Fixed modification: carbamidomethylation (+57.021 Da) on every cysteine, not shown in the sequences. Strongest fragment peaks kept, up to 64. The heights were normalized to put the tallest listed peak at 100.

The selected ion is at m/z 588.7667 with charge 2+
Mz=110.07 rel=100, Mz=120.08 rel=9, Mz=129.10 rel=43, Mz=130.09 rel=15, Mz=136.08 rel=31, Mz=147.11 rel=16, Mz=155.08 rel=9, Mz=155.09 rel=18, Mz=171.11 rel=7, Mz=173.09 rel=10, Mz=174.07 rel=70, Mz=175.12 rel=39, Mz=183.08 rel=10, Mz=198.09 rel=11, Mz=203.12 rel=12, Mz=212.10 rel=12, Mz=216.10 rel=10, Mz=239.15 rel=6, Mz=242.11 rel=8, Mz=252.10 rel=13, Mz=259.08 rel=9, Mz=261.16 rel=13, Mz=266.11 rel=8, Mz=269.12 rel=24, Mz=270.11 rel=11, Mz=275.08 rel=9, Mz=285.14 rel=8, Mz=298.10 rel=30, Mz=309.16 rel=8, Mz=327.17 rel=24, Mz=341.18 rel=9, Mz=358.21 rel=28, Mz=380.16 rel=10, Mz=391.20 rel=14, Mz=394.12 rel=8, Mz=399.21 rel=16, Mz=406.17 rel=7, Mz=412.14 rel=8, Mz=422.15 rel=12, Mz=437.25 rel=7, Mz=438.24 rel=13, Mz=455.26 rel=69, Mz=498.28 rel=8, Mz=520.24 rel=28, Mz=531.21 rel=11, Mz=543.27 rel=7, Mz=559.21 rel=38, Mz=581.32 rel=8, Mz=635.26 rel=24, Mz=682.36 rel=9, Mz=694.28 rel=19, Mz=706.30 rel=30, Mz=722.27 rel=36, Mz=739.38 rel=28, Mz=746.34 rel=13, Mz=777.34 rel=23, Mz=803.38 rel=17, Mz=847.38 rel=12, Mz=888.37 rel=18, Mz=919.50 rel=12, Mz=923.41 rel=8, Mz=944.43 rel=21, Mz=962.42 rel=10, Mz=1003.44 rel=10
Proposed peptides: {"HCNFYPPNK": "99%"}
Error: +0.5 ppm; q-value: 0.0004; Measured neutral mass: 1175.519 Da; Stretches of unproven order: none
Fragment ions:
mz,ion
110.07,imm(H)
455.26,y4
129.10,y1-H2O
559.21,b4
722.27,b5
136.08,imm(Y)
298.10,b2
520.24,y8 2+
358.21,y3
694.28,a5
147.11,y1
130.09,y1-NH3
261.16,y2
438.24,y4-NH3
422.15,CNF internal
270.11,a2
531.21,a4
341.18,y3-NH3
120.08,imm(F)
309.16,PPN internal
412.14,b3
437.25,y4-H2O

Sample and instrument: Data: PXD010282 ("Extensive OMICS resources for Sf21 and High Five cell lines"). Species listed for the study: Spodoptera frugiperda and Trichoplusia ni. Sample conditions: strain: Sf21; material: cells; extract: tryptic peptides, high pH reversed-phase prefractionated; method: MaxQuant Andromeda peak list, HCD FTMS. Protease for the digest: trypsin. Multiply charged fragments may be listed at their singly charged m/z, since the data were charge-deconvoluted.